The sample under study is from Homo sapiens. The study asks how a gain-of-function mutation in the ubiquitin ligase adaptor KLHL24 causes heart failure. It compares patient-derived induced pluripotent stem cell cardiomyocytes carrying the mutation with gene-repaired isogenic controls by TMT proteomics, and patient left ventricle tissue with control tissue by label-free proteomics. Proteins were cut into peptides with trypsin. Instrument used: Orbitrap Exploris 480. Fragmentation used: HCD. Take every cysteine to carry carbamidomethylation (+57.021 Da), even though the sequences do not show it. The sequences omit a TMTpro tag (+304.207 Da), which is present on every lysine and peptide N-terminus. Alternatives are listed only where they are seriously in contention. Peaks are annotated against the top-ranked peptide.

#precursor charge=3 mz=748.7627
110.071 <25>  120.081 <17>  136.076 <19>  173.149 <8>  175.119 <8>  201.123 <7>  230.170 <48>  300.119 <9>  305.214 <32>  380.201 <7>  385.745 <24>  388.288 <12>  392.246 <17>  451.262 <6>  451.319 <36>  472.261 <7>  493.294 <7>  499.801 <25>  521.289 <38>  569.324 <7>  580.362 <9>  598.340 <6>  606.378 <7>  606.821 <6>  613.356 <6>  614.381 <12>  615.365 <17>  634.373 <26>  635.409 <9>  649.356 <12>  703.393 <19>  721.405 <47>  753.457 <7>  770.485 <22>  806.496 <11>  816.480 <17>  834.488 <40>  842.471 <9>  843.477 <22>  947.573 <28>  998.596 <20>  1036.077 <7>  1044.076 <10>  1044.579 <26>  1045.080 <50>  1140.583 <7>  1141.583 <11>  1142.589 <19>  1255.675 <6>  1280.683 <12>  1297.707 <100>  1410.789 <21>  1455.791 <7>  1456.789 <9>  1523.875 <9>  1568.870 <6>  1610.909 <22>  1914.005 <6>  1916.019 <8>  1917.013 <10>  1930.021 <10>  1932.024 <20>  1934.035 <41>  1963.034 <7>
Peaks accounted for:
451.319: y1
614.381: y2
770.485: y3
385.745: y3²⁺
998.596: y5
499.801: y5²⁺
1297.707: y8
649.356: y8²⁺
1410.789: y9
1523.875: y10
1610.909: y11
392.246: b1
521.289: b2
634.373: b3
721.405: b4
834.488: b5
947.573: b6
753.457: y3-NH3
1280.683: y8-NH3
703.393: b4-H2O
816.480: b5-H2O
1456.789: b11-H2O
493.294: a2
606.378: a3
806.496: a5
201.123: internal-IS
300.119: internal-PSD
136.076: Imm-Y
305.214: intact tag
Interpretation: SEISLLPSDIDRYK, secure
Monoisotopic mass: 2243.2658 Da; Mass error: +0.2 ppm; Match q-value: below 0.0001; From protein: Glycerol-3-phosphate dehydrogenase, mitochondrial (GPD2, P43304); Measured neutral mass: 2243.266 Da